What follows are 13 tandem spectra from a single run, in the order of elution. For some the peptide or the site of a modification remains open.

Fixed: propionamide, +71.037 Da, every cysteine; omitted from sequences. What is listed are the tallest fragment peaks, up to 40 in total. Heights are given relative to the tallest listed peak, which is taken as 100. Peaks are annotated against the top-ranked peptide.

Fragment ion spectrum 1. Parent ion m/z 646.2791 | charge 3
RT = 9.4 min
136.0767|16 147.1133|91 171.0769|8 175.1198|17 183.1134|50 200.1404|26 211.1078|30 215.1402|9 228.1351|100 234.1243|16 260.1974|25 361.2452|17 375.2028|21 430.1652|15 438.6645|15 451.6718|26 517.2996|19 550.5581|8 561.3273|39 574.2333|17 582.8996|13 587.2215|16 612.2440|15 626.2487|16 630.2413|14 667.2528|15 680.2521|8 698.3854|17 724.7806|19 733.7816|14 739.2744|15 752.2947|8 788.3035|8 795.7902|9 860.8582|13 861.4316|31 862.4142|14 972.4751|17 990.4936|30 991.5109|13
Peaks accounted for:
* 147.1133 = y1
* 260.1974 = y2
* 361.2452 = y3
* 561.3273 = y5
* 698.3854 = y6
* 228.1351 = b2
* 375.2028 = b3
* 211.1078 = b2-NH3
* 200.1404 = a2
* 215.1402 = int TI
* 136.0767 = immonium Y
Peptide: LNFSHGTHEYHAETIK with an iron(III) ion in place of three protons (+52.911 Da) (unlocalised) (0.90)

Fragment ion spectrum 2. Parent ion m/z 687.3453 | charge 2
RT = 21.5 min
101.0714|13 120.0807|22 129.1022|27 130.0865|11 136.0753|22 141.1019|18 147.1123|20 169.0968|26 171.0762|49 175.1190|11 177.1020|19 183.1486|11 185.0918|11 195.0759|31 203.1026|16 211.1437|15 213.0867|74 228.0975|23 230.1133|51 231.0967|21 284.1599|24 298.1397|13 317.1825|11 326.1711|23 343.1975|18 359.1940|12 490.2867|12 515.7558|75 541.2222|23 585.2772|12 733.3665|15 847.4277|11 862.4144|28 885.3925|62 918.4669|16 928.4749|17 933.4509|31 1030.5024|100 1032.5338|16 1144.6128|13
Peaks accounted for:
* 147.1123 = y1
* 490.2867 = y4
* 733.3665 = y6
* 862.4144 = y7
* 933.4509 = y8
* 1030.5024 = y9
* 515.7558 = y9++
* 231.0967 = b2
* 129.1022 = y1-H2O
* 130.0865 = y1-NH3
* 359.1940 = y3-H2O
* 213.0867 = b2-H2O
* 326.1711 = b3-H2O
* 203.1026 = a2
* 141.1019 = int PA-CO
* 169.0968 = int PA
* 183.1486 = int LP-CO
* 211.1437 = int LP
* 298.1397 = int PAE
* 541.2222 = int PAEQD
* 101.0714 = immonium Q
Peptide: ETLPAEQDLT(+27.99)TK (0.45) / ETLPAEQDLTT(+27.99)K (0.45)

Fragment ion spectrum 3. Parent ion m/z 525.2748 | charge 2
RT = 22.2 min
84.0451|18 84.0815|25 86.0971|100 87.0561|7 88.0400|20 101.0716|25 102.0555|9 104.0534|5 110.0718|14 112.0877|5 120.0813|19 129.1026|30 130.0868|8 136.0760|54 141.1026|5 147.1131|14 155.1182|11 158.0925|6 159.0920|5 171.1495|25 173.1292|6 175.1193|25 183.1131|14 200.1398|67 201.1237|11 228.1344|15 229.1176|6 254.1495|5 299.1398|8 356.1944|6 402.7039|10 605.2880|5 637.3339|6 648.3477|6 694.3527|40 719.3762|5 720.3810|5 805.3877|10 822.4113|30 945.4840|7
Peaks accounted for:
* 175.1193 = y1
* 637.3339 = y5
* 694.3527 = y6
* 822.4113 = y7
* 228.1344 = b2
* 356.1944 = b3
* 158.0925 = y1-NH3
* 805.3877 = y7-NH3
* 402.7039 = y7-H2O++
* 87.0561 = a1
* 200.1398 = a2
* 173.1292 = int IS-CO
* 183.1131 = int IS-H2O
* 201.1237 = int IS
* 84.0451 = immonium Q-NH3
* 86.0971 = immonium L/I
* 101.0716 = immonium Q
* 112.0877 = immonium R-NH3
* 120.0813 = immonium F
Peptide: NLQGISS(+27.99)FR (0.45) / NLQGIS(+27.99)SFR (0.45)

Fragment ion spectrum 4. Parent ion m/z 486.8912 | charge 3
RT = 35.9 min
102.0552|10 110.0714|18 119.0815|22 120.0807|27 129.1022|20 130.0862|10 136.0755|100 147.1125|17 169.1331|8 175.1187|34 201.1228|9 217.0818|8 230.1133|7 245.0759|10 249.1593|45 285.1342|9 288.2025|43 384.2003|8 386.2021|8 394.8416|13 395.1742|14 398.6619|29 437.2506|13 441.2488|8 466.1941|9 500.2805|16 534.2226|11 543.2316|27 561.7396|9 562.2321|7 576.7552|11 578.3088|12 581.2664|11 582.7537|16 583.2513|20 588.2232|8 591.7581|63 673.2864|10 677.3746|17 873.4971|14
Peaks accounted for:
* 175.1187 = y1
* 288.2025 = y2
* 500.2805 = y4
* 543.2316 = y9++
* 591.7581 = y10++
* 394.8416 = y10+++
* 673.2864 = y11++
* 386.2021 = y3-NH3
* 534.2226 = y9-H2O++
* 582.7537 = y10-H2O++
* 249.1593 = a2
* 136.0755 = immonium Y
* 395.1742 = y10+++ isotope
* 583.2513 = y10-H2O++ isotope
Peptide: LYPPSAEYPDLR + a calcium ion in place of two protons (+37.947 Da) (site open) (0.90)

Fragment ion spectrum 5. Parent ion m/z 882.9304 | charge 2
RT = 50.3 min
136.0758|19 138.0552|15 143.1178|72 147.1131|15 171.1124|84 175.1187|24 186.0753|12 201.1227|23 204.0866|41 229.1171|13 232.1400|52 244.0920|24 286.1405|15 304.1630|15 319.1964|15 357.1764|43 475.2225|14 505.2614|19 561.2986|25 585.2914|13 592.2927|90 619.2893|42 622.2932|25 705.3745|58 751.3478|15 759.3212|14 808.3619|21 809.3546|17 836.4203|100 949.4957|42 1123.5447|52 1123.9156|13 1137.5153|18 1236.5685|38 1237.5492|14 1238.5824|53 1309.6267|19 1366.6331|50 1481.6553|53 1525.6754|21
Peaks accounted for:
* 147.1131 = y1
* 319.1964 = y3
* 505.2614 = y5
* 592.2927 = y6
* 705.3745 = y7
* 836.4203 = y8
* 949.4957 = y9
* 1123.5447 = y10
* 1238.5824 = y11
* 1309.6267 = y12
* 1366.6331 = y13
* 1481.6553 = y14
* 171.1124 = b2
* 201.1227 = y2-NH3
* 143.1178 = a2
* 229.1171 = int LD
* 244.0920 = int DGA
* 286.1405 = int LDG
* 357.1764 = int LDGA
Peptide: AVLDGADCIMLSGETAK (0.99)

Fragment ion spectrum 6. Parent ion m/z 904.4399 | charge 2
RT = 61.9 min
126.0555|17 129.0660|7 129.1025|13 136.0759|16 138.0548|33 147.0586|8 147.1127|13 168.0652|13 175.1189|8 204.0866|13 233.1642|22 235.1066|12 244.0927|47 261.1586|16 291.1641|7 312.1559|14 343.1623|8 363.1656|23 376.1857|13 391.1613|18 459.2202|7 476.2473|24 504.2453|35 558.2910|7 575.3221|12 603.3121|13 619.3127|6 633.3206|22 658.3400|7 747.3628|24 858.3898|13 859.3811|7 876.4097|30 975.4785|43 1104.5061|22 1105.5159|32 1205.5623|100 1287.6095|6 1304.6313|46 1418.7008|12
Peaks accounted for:
* 147.1127 = y1
* 291.1641 = y3
* 633.3206 = y7
* 747.3628 = y8
* 876.4097 = y9
* 975.4785 = y10
* 1104.5061 = y11
* 1205.5623 = y12
* 1304.6313 = y13
* 129.0660 = b2
* 244.0927 = b3
* 391.1613 = b4
* 504.2453 = b5
* 603.3121 = b6
* 129.1025 = y1-H2O
* 558.2910 = y6-H2O
* 858.3898 = y9-H2O
* 859.3811 = y9-NH3
* 1287.6095 = y13-NH3
* 363.1656 = a4
* 476.2473 = a5
* 575.3221 = a6
* 233.1642 = int FL-CO
* 261.1586 = int FL
* 343.1623 = int VEN
* 376.1857 = int DFL
Peptide: GADFLVTEVENGGS(+27.99)LGSK (0.80) / other (0.20)

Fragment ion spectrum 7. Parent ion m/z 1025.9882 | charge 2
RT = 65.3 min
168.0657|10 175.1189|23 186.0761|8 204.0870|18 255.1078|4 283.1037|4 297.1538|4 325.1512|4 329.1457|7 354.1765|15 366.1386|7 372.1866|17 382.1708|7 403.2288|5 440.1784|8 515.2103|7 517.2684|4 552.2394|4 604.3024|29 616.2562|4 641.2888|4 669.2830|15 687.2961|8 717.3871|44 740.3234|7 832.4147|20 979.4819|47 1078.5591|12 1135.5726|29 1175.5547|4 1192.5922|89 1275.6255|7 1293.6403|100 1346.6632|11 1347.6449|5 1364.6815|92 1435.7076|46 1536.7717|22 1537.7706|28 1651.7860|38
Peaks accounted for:
* 175.1189 = y1
* 403.2288 = y3
* 517.2684 = y4
* 604.3024 = y5
* 717.3871 = y6
* 832.4147 = y7
* 979.4819 = y8
* 1078.5591 = y9
* 1135.5726 = y10
* 1192.5922 = y11
* 1293.6403 = y12
* 1364.6815 = y13
* 1435.7076 = y14
* 1536.7717 = y15
* 1651.7860 = y16
* 515.2103 = b6
* 616.2562 = b7
* 687.2961 = b8
* 1175.5547 = y11-NH3
* 1275.6255 = y12-H2O
* 1346.6632 = y13-H2O
* 1347.6449 = y13-NH3
* 283.1037 = b4-H2O
* 382.1708 = b5-H2O
* 669.2830 = b8-H2O
* 740.3234 = b9-H2O
* 329.1457 = int GGVD
* 1537.7706 = y15 isotope
Peptide: GT(+27.99)GGVDTAATGGVFDISNLDR (0.85) / other (0.15)

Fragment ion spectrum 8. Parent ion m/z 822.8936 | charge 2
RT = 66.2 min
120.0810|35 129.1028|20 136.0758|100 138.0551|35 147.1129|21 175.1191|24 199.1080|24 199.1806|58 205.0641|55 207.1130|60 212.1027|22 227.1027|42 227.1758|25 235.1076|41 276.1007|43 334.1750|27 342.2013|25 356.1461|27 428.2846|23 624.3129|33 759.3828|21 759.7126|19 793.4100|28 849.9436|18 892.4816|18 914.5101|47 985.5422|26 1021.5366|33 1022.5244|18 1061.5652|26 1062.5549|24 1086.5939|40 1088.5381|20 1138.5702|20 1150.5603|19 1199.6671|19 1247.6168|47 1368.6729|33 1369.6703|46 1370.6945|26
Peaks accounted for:
* 147.1129 = y1
* 793.4100 = y7
* 892.4816 = y8
* 1150.5603 = y10
* 1247.6168 = y11
* 624.3129 = y11++
* 235.1076 = b2
* 129.1028 = y1-H2O
* 207.1130 = a2
* 356.1461 = int PEE
* 120.0810 = immonium F
* 136.0758 = immonium Y
Peptide: SFYPEEVS(+27.99)SMVLTK (0.35) / SFYPEEVSS(+27.99)MVLTK (0.35) / SFYPEEVSSMVLT(+27.99)K (0.15) / other (0.15)

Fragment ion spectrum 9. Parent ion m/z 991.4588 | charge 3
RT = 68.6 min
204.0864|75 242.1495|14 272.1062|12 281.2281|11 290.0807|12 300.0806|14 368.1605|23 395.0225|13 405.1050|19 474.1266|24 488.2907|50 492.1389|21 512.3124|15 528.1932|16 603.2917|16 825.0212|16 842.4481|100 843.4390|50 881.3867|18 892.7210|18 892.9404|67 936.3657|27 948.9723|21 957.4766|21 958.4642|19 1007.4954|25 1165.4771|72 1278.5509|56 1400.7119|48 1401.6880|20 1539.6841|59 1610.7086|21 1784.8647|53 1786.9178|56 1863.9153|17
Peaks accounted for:
* 488.2907 = y4
* 842.4481 = y7
* 957.4766 = y8
* 1400.7119 = y12
* 1784.8647 = y15
* 892.9404 = y15++
* 290.0807 = b2
* 405.1050 = b3
* 492.1389 = b4
* 948.9723 = y16-NH3++
* 474.1266 = b4-H2O
* 368.1605 = int GYF
Peptide: CDDSVGYFVEPCIVESKDPQEPIMK at M+2 (0.90)

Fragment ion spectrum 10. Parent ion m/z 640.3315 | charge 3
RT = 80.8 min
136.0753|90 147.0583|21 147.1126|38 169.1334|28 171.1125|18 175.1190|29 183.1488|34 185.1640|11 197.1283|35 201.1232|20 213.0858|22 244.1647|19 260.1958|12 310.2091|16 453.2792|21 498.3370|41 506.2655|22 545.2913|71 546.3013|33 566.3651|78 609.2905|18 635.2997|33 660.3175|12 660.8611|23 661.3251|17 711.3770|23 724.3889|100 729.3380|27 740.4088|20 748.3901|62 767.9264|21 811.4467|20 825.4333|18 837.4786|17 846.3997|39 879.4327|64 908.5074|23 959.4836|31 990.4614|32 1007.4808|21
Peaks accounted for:
* 147.1126 = y1
* 260.1958 = y2
* 506.2655 = y4
* 635.2997 = y5
* 748.3901 = y6
* 879.4327 = y7
* 1007.4808 = y8
* 453.2792 = b5
* 566.3651 = b6
* 740.4088 = b7
* 811.4467 = b8
* 990.4614 = y8-NH3
* 310.2091 = int PVI
Peptide: AGKPVICATQMLES(+27.99)MIK (0.85) / other (0.15)

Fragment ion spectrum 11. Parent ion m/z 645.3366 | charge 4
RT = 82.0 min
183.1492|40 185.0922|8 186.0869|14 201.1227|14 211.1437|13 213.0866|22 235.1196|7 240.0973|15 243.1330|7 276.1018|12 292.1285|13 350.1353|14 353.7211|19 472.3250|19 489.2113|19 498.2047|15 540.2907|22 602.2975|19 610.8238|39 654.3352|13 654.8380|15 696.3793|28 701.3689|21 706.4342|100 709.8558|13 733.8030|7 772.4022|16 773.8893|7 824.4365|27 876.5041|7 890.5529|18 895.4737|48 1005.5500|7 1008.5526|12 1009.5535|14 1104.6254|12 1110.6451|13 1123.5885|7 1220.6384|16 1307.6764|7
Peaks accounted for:
* 540.2907 = y4
* 696.3793 = y6
* 824.4365 = y7
* 895.4737 = y8
* 1008.5526 = y9
* 1123.5885 = y10
* 1220.6384 = y11
* 610.8238 = y11++
* 1307.6764 = y12
* 654.3352 = y12++
* 276.1018 = b2
* 489.2113 = b4
* 602.2975 = b5
* 701.3689 = b6
* 772.4022 = b7
* 709.8558 = y13-NH3++
* 773.8893 = y14-NH3++
* 185.0922 = int SP
* 186.0869 = int QG
* 213.0866 = int PD
* 243.1330 = int LE
* 654.8380 = y12++ isotope
* 1009.5535 = y9 isotope
Peptide: TCNVLVALEQQSPDIAQGVHLDR at M+1 (0.98)

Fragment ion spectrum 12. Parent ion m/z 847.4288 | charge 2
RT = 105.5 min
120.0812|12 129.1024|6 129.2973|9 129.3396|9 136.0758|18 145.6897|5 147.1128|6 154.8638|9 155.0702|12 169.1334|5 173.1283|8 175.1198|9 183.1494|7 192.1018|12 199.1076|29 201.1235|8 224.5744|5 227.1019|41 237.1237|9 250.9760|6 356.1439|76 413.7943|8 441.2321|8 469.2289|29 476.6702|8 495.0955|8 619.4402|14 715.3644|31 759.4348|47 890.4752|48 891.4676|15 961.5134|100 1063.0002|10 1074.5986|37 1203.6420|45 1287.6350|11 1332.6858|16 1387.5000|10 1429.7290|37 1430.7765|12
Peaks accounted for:
* 175.1198 = y1
* 759.4348 = y7
* 890.4752 = y8
* 961.5134 = y9
* 1074.5986 = y10
* 1203.6420 = y11
* 1332.6858 = y12
* 1429.7290 = y13
* 715.3644 = y13++
* 237.1237 = a2
* 173.1283 = int VT-CO
* 199.1076 = int TP
* 201.1235 = int VT
* 227.1019 = int PE
* 356.1439 = int PEE
* 469.2289 = int PEEI
* 136.0758 = immonium Y
Peptide: YTPEEIAMAT(+27.99)VTALR (0.45) / YTPEEIAMATVT(+27.99)ALR (0.40) / other (0.15)

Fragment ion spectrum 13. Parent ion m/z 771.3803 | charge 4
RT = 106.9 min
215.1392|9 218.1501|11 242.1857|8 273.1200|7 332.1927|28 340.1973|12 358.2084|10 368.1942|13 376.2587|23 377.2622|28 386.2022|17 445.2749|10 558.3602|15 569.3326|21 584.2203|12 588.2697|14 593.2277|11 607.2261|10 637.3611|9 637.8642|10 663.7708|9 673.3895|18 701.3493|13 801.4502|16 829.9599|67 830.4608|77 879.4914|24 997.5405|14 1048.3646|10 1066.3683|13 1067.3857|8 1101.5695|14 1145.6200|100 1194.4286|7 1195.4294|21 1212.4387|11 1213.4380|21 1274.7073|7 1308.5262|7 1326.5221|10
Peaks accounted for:
* 218.1501 = y2
* 332.1927 = y3
* 445.2749 = y4
* 558.3602 = y5
* 673.3895 = y6
* 1145.6200 = y10
* 637.3611 = y11++
* 801.4502 = y15++
* 829.9599 = y16++
* 879.4914 = y17++
* 1212.4387 = b11
* 1194.4286 = b11-H2O
* 215.1392 = a2
* 242.1857 = int LK
* 273.1200 = int GGAS
* 588.2697 = int PEFVD
* 701.3493 = int PEFVDI
* 637.8642 = y11++ isotope
* 830.4608 = y16++ isotope
Peptide: ELASQPDVDGFLVGGASLKPEFVDIINAK + an iron(III) ion in place of three protons (+52.911 Da) (site open) (0.40) / other (0.60)

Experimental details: Sample from Homo sapiens. The sample: material: brain tissue, Brodmann area 39; extract: sarkosyl-insoluble fraction; clinical group: progressive supranuclear palsy. The digestion used trypsin. Mass spectrometer Q Exactive HF, fragmentation HCD.